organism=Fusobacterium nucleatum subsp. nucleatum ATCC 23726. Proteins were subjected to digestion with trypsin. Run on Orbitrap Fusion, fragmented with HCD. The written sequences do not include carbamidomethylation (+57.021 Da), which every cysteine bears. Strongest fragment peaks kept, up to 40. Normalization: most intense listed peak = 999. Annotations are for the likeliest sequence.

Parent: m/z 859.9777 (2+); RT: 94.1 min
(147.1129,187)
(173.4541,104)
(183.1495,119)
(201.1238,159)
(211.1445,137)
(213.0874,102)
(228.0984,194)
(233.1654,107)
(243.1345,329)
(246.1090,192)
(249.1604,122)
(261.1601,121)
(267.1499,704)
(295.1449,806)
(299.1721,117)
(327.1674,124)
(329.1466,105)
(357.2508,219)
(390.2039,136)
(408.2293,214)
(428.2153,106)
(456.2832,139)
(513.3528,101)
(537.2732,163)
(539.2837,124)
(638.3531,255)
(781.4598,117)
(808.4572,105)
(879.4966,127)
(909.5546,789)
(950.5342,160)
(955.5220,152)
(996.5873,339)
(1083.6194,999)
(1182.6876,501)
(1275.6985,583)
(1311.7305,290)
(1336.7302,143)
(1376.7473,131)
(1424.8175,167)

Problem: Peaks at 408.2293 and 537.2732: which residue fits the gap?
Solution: They sit 129.0439 apart, and that matches glutamate (E) (residue mass 129.0426).

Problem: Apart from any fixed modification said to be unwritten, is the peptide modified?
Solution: None to report.

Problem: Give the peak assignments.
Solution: 1083.6194: y10; 295.1449: b2; 909.5546: y8; 267.1499: a2; 1182.6876: y11; 996.5873: y9; 243.1345: internal LE; 1311.7305: y12; 357.2508: y3; 408.2293: b3; 147.1129: y1; 1424.8175: y13; 537.2732: b4; 211.1445: internal PL; 390.2039: internal FLE; 261.1601: internal FL; 183.1495: internal PL-28; 233.1654: internal FL-28; 329.1466: internal SSPG; 513.3528: y4

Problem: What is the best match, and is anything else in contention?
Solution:
1. FFLEVSSPGLERPLK, 99%
Likely interfering peptide: SGTVTPDIAAAVSEFKK [z=2] - 246.1090: b3; 638.3531: y5; 808.4572: y7; 879.4966: y8; 950.5342: y9; 1275.6985: y12; 1376.7473: y13